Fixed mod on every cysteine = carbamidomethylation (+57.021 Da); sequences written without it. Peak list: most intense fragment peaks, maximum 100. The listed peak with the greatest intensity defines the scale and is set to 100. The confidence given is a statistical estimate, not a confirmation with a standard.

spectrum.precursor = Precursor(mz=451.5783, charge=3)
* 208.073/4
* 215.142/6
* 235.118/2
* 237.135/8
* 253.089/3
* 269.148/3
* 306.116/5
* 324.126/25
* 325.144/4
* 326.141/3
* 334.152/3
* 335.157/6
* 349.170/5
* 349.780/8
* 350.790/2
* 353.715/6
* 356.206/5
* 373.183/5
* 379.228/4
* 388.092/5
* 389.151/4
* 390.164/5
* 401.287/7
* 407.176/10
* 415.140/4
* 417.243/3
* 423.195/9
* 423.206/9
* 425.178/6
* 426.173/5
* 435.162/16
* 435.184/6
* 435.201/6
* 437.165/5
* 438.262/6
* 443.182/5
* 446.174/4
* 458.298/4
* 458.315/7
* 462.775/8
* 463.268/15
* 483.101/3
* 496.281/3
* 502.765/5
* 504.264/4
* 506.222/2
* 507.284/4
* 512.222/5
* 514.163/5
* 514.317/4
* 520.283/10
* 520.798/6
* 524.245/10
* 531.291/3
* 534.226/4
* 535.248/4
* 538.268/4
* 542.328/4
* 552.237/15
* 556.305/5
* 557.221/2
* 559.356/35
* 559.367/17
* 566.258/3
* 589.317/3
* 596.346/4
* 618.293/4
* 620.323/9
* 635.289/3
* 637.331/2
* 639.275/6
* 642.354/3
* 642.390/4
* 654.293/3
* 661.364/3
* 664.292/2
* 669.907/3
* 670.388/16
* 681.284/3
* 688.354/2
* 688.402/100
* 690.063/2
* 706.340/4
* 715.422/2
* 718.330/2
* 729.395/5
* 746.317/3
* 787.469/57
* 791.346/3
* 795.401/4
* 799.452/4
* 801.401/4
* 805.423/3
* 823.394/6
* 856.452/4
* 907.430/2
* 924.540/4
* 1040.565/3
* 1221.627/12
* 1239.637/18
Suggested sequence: LEADHVETGLLR (confidence 99%)
Molecular formula: C58H97N17O20
Monoisotopic mass: 1351.7096 Da
Intensity explained: 42%
Bond coverage: 8 of 11
From protein: DNA primase (dnaG, A0A0H3CCD7)
Location: 525-536
Species: Caulobacter vibrioides
Observed mass: 1351.713 Da
Fragment matches: y6 (688.402); y7 (787.469); y5 (559.356); y11 (1239.637); y6-18 (670.388); y11-18 (1221.627); y9^2 (520.283); y11^2 (620.323); internal HV (237.135); y3 (401.287); y4 (458.315); a2 (215.142); a5 (538.268); y8 (924.540); y5-17 (542.328); b5 (566.258)

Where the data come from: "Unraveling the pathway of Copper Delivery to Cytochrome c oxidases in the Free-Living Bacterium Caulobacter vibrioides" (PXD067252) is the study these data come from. The analysed material came from Caulobacter vibrioides NA1000. Sample details: strain: NA1000; material: whole cells. Peptides were generated by digestion with trypsin. Instrument used: timsTOF Pro.